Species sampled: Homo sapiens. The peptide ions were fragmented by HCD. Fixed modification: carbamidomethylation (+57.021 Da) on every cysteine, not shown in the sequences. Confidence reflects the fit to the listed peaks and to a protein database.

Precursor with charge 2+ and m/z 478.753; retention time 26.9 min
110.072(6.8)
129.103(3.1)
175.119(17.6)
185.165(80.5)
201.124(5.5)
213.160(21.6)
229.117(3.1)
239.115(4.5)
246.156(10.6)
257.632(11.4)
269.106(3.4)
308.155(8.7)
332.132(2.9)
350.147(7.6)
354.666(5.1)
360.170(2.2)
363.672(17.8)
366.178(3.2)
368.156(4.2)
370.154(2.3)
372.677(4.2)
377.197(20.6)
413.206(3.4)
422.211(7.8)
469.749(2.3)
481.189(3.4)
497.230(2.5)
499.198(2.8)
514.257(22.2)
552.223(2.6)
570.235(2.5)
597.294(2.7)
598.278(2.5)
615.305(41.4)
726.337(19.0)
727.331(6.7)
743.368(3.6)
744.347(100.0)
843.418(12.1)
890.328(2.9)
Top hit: LVETHMAR (confident)
Modified residues: none
Calculated monoisotopic mass: 955.4909 Da
Share of listed intensity explained: 93%
Bonds covered: 7 of 7
Source protein: Amyloid-beta precursor protein (APP, P05067)
Measured neutral mass: 955.491 Da
Fragment ions: 110.07 = imm H | 175.12 = y1+ | 185.17 = a2+ | 201.12 = internal VE-CO | 213.16 = b2+ | 229.12 = internal VE | 239.12 = internal TH | 246.16 = y2+ | 257.63 = y4++ | 269.11 = internal HM | 308.16 = y5++ | 350.15 = internal ETH-H2O | 360.17 = y3-NH3+ | 363.67 = y6-H2O++ | 368.16 = internal ETH | 370.15 = internal THM | 372.68 = y6++ | 377.20 = y3+ | 413.21 = y7-H2O++ | 422.21 = y7++ | 469.75 = precursor-H2O++ | 497.23 = y4-NH3+ | 499.20 = internal ETHM | 514.26 = y4+ | 597.29 = y5-H2O+ | 598.28 = y5-NH3+ | 615.31 = y5+ | 726.34 = y6-H2O+ | 744.35 = y6+ | 843.42 = y7+